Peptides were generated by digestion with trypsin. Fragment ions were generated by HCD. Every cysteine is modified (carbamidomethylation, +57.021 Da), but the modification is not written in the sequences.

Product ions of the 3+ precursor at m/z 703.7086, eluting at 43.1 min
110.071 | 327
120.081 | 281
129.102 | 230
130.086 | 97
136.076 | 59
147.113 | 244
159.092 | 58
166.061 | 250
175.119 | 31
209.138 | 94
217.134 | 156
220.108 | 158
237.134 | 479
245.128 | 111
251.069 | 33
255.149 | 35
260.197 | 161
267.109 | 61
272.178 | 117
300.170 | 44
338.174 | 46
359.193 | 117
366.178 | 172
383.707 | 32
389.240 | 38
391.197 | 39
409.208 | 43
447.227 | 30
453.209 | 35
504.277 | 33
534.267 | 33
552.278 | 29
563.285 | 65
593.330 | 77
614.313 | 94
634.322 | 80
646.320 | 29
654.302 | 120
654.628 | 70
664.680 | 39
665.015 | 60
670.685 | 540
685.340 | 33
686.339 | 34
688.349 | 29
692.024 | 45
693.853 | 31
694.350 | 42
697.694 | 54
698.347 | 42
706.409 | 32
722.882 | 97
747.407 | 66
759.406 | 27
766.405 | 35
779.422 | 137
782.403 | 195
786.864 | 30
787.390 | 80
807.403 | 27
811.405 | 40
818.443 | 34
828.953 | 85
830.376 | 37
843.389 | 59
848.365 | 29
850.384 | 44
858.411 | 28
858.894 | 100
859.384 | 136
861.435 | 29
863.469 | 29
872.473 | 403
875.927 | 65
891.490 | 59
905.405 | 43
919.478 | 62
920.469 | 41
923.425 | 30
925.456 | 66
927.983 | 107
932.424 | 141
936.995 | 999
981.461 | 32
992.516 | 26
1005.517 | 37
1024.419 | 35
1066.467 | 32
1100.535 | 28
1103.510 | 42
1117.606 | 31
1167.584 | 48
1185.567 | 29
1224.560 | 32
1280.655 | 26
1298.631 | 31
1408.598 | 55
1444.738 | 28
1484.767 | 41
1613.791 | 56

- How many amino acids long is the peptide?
  The peptide is 19 residues long.

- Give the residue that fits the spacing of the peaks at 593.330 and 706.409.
  For a gap of 113.079, the match is leucine or isoleucine (L/I), with residue mass 113.084.

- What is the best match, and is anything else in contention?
  VHESVIGRNPEGQLGFELK
Chance of being right: 99%

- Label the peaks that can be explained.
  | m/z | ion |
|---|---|
| 110.071 | H immonium |
| 120.081 | F immonium |
| 129.102 | y1-H2O |
| 130.086 | y1-NH3 |
| 147.113 | y1 |
| 209.138 | a2 |
| 237.134 | b2 |
| 260.197 | y2 |
| 267.109 | internal HE |
| 366.178 | b3 |
| 389.240 | y3 |
| 447.227 | internal LGFE |
| 453.209 | b4 |
| 534.267 | b5-H2O |
| 552.278 | b5 |
| 593.330 | y5 |
| 670.685 | y18 3+ |
| 697.694 | precursor-H2O 3+ |
| 706.409 | y6 |
| 722.882 | y13 2+ |
| 779.422 | y14 2+ |
| 828.953 | y15 2+ |
| 863.469 | y16-H2O 2+ |
| 872.473 | y16 2+ |
| 891.490 | y8 |
| 925.456 | b17 2+ |
| 927.983 | y17-H2O 2+ |
| 936.995 | y17 2+ |
| 992.516 | b9 |
| 1005.517 | y18 2+ |
| 1444.738 | y13 |